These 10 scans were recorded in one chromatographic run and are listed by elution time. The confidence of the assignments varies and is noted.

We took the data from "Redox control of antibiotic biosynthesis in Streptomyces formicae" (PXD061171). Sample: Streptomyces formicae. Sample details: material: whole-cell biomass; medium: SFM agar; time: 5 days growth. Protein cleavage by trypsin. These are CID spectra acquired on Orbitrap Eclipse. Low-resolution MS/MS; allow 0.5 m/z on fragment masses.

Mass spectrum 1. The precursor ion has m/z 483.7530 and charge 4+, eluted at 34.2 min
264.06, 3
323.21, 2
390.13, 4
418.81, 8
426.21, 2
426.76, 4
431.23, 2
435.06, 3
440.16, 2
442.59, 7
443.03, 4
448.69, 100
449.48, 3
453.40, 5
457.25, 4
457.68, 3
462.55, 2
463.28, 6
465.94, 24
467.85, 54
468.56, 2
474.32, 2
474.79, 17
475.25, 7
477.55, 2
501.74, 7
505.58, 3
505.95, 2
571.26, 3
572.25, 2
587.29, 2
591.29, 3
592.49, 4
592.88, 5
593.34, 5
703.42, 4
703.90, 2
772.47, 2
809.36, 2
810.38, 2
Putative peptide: [+304.2071]-NK[+304.2071]YEM[+15.9949]DHASGR (possible)
Neutral mass: 1930.983 Da
What each peak is: 390.13 -> y4; 703.42 -> b6(2+)

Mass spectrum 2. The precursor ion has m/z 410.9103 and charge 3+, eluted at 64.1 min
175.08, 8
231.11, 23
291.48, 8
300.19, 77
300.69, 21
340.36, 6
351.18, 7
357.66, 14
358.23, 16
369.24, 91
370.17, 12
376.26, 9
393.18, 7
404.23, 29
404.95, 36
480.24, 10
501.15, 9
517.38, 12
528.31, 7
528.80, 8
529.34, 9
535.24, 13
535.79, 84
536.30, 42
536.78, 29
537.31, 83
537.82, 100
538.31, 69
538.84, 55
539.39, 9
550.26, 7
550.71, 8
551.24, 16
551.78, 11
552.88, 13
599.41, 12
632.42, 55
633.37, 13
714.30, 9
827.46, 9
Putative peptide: no reliable match
Neutral mass: 1229.709 Da

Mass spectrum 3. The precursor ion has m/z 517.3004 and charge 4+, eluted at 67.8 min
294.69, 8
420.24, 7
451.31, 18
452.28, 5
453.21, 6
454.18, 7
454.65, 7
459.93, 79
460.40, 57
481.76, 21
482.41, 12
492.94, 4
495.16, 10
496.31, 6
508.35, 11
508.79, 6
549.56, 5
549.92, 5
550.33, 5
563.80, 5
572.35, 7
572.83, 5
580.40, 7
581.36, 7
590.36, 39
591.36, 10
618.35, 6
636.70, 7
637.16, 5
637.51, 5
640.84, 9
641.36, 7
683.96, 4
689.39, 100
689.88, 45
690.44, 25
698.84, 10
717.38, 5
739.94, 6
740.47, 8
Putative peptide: [+304.2071]-DGLVPHQWQLHK[+304.2071] (probable)
PTMs: a TMTpro tag on the N-terminus and a TMTpro tag on K12
Formula: C83[13C]14H150N22[15N]4O23
Calculated mass: 2065.1718 Da
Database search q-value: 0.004
Neutral mass: 2065.172 Da
Stretches of unproven order: G2-L3, H6-Q7, W8-L10
What each peak is: 420.24 -> b1; 451.31 -> y1; 452.28 -> y1 iso1; 459.93 -> y8(3+); 508.35 -> y5(2+); 590.36 -> b3; 591.36 -> b3 iso1; 640.84 -> y7(2+); 689.88 -> y8(2+); 739.94 -> b10(2+)

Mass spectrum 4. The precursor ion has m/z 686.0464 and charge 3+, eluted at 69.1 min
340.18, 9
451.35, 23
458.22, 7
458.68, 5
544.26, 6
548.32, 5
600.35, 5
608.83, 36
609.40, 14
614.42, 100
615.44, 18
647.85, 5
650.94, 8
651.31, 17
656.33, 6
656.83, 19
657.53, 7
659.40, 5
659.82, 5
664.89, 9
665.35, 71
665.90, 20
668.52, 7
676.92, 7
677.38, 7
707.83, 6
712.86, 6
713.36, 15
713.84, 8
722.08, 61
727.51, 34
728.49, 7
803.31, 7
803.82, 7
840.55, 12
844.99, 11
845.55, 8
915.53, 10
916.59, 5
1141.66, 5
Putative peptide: unassigned
Neutral mass: 2055.117 Da

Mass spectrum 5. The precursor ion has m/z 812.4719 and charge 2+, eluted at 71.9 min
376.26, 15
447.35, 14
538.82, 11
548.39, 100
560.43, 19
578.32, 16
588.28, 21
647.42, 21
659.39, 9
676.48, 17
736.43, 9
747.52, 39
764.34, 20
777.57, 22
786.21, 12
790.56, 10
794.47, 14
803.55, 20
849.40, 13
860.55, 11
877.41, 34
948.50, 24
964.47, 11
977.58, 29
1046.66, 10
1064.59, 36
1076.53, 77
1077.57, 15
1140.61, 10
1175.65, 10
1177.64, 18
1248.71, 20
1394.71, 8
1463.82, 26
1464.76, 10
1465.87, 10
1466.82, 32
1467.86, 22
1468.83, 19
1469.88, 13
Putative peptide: not identified
Neutral mass: 1622.929 Da

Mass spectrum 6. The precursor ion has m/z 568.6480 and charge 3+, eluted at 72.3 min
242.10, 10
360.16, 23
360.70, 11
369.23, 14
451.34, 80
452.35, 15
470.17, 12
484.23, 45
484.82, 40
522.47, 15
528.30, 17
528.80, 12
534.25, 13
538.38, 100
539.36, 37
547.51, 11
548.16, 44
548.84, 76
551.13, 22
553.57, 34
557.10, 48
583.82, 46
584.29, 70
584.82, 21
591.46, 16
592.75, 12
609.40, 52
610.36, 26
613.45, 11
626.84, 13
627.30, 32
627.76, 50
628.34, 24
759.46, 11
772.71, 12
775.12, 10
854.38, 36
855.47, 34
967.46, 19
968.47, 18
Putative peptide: unassigned
Neutral mass: 1702.922 Da

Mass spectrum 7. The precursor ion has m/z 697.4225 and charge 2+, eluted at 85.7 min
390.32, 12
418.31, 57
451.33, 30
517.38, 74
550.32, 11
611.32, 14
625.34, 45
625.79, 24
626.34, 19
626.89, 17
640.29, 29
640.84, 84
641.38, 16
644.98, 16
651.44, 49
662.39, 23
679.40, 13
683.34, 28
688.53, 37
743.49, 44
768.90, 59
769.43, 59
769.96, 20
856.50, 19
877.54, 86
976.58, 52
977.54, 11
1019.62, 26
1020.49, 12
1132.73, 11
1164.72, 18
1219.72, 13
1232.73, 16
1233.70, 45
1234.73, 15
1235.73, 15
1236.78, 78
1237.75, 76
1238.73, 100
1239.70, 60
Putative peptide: none found
Neutral mass: 1392.830 Da

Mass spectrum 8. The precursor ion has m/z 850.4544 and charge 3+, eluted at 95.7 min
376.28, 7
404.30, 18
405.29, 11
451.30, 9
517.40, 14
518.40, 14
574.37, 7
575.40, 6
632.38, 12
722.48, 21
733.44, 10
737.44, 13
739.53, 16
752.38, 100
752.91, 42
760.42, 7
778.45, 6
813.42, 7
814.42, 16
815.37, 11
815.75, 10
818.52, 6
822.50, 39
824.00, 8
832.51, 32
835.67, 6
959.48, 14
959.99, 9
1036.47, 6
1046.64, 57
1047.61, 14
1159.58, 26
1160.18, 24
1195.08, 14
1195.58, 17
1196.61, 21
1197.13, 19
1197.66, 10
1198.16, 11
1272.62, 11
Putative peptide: [+304.2071]-IVDSVLDPVRDEFSVVGADGR (probable)
PTMs: a TMTpro tag on the N-terminus
Formula: C105[13C]7H182N28[15N]2O37
Calculated mass: 2548.3458 Da
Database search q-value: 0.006
Neutral mass: 2548.341 Da
Stretches of unproven order: I1-V2, S4-V5, L6-D7, P8-D11, E12-F13, S14-V15, V16-D19, G20-R21
What each peak is: 517.40 -> b2; 574.37 -> y6; 632.38 -> b3; 752.38 -> y14(2+); 760.42 -> y8; 818.52 -> b5; 959.48 -> y18(2+); 1036.47 -> y10; 1046.64 -> b7; 1047.61 -> b7 iso1; 1159.58 -> b19(2+)

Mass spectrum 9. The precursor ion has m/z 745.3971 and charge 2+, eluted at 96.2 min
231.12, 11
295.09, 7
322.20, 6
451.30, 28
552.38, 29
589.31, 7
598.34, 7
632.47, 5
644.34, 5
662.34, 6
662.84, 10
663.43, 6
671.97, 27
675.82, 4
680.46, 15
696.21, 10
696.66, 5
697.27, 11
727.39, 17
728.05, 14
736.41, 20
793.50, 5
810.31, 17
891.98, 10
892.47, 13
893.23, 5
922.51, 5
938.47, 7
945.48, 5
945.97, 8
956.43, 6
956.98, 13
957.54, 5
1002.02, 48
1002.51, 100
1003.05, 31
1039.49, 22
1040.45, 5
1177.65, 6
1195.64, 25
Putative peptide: none found
Neutral mass: 1488.780 Da

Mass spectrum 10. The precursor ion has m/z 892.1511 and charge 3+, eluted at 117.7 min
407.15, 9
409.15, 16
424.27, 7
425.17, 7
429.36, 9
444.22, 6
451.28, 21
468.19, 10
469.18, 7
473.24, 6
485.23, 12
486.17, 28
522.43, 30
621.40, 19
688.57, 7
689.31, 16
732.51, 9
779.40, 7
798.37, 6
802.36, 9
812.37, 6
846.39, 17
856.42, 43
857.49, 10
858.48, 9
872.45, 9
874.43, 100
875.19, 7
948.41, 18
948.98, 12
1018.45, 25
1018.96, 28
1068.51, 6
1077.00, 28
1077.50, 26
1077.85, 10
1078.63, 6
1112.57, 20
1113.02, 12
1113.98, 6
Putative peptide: no peptide assigned
Neutral mass: 2673.431 Da